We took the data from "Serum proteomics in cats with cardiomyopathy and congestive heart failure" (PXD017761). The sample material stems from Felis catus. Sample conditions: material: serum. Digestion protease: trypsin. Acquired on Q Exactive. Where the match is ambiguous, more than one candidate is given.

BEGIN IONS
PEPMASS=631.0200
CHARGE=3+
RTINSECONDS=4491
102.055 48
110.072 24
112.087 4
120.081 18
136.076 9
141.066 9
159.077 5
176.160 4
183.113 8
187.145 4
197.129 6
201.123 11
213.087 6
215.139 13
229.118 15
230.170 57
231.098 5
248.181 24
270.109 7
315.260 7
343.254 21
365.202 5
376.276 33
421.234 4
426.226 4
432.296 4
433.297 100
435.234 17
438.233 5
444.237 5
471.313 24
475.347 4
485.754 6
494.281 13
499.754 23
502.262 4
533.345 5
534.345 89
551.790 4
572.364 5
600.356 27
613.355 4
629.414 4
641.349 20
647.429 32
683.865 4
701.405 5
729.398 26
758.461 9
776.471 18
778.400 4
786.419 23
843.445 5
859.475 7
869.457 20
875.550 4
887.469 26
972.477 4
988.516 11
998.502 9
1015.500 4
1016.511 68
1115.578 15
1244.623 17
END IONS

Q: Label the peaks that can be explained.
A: 376.276 = y(1)+; 433.297 = y(2)+; 534.345 = y(3)+; 647.429 = y(4)+; 776.471 = y(5)+; 343.254 = b(1)+; 471.313 = b(2)+; 600.356 = b(3)+; 729.398 = b(4)+; 786.419 = b(5)+; 887.469 = b(6)+; 1016.511 = b(7)+; 1115.578 = b(8)+; 1244.623 = b(9)+; 629.414 = y(4)-H2O+; 758.461 = y(5)-H2O+; 494.281 = y(7)-NH3++; 869.457 = b(6)-H2O+; 998.502 = b(7)-H2O+; 315.260 = a(1)+; 572.364 = a(3)+; 701.405 = a(4)+; 859.475 = a(6)+; 988.516 = a(7)+; 141.066 = internal GT-H2O; 159.077 = internal GT; 187.145 = internal LT-CO; 197.129 = internal LT-H2O; 201.123 = internal EV-CO; 213.087 = internal TE-H2O; 215.139 = internal LT; 229.118 = internal EV; 231.098 = internal TE; 102.055 = imm E; 230.170 = cleaved tag

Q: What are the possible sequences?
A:
#1 [+229.1629]-IQEEGTEVELTGK[+229.1629] | 99%

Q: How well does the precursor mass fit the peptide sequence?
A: Theoretical m/z = 631.0190, thus error = +1.6 ppm.

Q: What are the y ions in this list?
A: y1, y2, y3, y4 and y5.

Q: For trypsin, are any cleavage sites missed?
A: None were missed.

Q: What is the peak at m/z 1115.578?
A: The ion observed at m/z 1115.578 is b(8)+. It represents the first 8 residues (IQEEGTEV), charge 1+.